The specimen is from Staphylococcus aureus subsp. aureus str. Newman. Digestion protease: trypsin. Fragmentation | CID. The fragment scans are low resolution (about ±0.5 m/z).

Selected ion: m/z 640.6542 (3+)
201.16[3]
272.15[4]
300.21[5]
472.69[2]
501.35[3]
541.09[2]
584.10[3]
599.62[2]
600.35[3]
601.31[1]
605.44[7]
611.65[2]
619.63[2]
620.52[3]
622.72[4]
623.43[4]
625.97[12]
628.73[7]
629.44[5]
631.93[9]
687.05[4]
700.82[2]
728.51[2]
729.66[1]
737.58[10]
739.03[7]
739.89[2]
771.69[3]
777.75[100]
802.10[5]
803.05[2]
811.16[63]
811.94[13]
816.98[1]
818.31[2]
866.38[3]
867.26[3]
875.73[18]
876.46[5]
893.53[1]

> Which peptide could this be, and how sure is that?
- (cam)-IEFTGNKETDKVYYR: highly likely

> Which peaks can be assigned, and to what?
272.15 a2 | 300.21 b2 | 501.35 y3 | 600.35 y4 | 601.31 y4 isotope | 605.44 b5 | 687.05 y11^2+ | 728.51 y5 | 729.66 y5 isotope | 737.58 y12^2+ | 802.10 y13-H2O^2+ | 811.16 y13^2+ | 875.73 y14^2+

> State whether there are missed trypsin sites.
Cleavage did not occur after K7 and K11; the total is 2.

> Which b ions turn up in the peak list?
b2 and b5.

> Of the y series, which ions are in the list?
y3, y4, y5, y11, y12, y13 and y14.

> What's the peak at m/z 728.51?
m/z 728.51 corresponds to y5, i.e. the last 5 residues (KVYYR), charge 1+.